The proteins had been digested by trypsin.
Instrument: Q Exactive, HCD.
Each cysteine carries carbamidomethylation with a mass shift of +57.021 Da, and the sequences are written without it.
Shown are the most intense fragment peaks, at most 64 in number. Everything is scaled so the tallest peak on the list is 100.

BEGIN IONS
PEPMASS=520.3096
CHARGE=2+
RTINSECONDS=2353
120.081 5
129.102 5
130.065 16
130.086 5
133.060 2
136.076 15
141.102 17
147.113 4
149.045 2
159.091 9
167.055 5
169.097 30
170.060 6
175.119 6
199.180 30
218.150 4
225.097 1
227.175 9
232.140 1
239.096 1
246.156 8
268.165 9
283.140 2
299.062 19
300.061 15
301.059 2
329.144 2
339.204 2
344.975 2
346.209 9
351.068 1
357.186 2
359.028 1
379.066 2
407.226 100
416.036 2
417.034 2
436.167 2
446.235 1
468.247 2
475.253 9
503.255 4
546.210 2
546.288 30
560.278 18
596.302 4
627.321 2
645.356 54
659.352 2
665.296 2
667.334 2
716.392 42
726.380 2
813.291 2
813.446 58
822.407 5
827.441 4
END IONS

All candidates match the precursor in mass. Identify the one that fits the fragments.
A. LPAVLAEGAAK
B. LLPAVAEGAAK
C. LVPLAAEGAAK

It's B: LLPAVAEGAAK. Match counts for b and y ions: 5 for A, 10 for B and 5 for C.

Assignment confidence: very high, 99%
Peak labels: {"y1": 147.113, "y2": 218.150, "y4": 346.209, "y5": 475.253, "y6": 546.288, "y7": 645.356, "y8": 716.392, "y9": 813.446, "y9++": 407.226, "b2": 227.175, "y1-H2O": 129.102, "y1-NH3": 130.086, "a2": 199.180, "PA-CO internal": 141.102, "PA internal": 169.097, "PAV internal": 268.165, "AEGA internal": 329.144, "PAVA internal": 339.204, "PAVAE internal": 468.247}